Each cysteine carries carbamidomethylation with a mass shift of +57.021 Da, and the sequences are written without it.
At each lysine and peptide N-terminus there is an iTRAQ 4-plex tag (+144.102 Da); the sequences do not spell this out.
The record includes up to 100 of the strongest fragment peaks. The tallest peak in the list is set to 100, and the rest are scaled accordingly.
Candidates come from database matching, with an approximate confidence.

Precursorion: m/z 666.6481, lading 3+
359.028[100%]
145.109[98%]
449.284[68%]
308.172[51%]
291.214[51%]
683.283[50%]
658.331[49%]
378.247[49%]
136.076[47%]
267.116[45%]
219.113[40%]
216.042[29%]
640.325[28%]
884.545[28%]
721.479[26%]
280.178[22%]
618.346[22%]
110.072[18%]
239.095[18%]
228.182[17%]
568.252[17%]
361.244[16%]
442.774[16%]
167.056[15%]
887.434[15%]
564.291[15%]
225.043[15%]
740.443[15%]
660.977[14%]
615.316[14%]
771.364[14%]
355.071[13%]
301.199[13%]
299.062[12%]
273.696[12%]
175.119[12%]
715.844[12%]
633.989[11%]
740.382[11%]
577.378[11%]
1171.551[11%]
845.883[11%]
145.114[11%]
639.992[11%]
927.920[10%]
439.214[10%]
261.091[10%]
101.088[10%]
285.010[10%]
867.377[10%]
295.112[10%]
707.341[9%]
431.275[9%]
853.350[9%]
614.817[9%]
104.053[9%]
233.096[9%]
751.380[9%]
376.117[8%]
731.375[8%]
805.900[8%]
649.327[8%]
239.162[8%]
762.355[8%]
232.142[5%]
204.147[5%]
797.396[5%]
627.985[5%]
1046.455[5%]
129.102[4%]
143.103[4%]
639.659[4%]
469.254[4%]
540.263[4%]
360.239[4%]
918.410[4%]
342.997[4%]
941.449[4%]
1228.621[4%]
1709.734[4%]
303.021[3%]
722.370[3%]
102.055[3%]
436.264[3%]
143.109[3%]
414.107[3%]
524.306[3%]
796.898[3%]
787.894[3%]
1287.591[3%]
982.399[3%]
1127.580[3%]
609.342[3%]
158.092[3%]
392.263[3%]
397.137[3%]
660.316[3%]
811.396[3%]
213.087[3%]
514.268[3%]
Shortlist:
1) YMEDST[Phospho]YYKASK 0.95
Modified residues: phosphorylation on T6; Calculated mass: 1996.9219 Da; Mass error: +0.3 ppm; Cleavages seen: 11 of 11; Observed mass: 1996.922 Da; Order not fixed by the main ion series: none
What each peak is:
cleaved tag: 145.109
y3: 449.284
b1: 308.172
y1: 291.214
b4: 683.283
y8++: 658.331
y2: 378.247
imm. Y: 136.076
y5: 884.545
y4: 721.479
a1: 280.178
b3: 568.252
y4++: 361.244
y5++: 442.774
p-NH3+++: 660.977
y10-H2O++: 771.364
y9++: 715.844
p-H3PO4+++: 633.989
y11++: 845.883
b2: 439.214
int(ME): 261.091
y3-H2O: 431.275
b6-H3PO4: 853.350
y7++: 614.817
imm. M: 104.053
int(ME-CO): 233.096
int(MED): 376.117
y10-H3PO4++: 731.375
y8-H2O++: 649.327
y11-H3PO4++ M+1: 797.396
a3: 540.263
y2-H2O: 360.239
y7: 1228.621
imm. E: 102.055
y6++: 524.306
y11-H3PO4++: 796.898
y8-H3PO4++: 609.342

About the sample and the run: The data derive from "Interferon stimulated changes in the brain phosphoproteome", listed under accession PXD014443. Organism of origin: Mus musculus. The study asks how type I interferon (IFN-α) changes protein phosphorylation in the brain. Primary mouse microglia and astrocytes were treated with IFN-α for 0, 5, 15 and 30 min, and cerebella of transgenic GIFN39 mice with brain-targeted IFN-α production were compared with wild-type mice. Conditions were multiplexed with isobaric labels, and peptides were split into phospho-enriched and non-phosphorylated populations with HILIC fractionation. Proteins were subjected to digestion with trypsin. Instrument of acquisition: Q Exactive.